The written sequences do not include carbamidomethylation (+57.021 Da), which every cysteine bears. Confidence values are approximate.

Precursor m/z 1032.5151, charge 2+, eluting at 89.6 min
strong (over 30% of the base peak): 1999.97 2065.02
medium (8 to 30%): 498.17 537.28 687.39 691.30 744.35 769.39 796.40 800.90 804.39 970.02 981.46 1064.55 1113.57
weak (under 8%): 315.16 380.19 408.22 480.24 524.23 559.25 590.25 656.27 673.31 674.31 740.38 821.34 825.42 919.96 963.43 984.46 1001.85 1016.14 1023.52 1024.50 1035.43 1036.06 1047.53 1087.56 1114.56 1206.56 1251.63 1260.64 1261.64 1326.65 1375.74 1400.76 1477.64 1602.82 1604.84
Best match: INSM(ox)QTIFLGFGPSFNFK
Assignment confidence: almost certain, 99%
PTMs: oxidation on M4 | Calculated mass: 2063.0186 Da | Precursor error: -1.4 ppm | Share of listed intensity explained: 25% | Neutral mass: 2063.016 Da
Matched peaks: 408.22 = y(3); 796.40 = y(7); 1113.57 = y(10); 1260.64 = y(11); 1602.82 = y(14); 315.16 = b(3); 590.25 = b(5); 691.30 = b(6); 804.39 = b(7); 1064.55 = b(9); 537.28 = y(4)-18; 1047.53 = b(9)-17; 1251.63 = b(11)-17; 1023.52 = p-18^2+

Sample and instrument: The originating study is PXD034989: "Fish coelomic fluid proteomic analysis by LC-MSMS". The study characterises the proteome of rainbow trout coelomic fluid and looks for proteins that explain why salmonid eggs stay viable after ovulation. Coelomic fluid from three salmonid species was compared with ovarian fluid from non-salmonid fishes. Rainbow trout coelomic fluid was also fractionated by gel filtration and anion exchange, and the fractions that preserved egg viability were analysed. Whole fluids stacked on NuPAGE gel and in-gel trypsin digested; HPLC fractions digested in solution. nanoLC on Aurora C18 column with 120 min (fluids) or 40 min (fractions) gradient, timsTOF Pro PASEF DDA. Proteolysis was carried out with trypsin. Instrument | timsTOF Pro.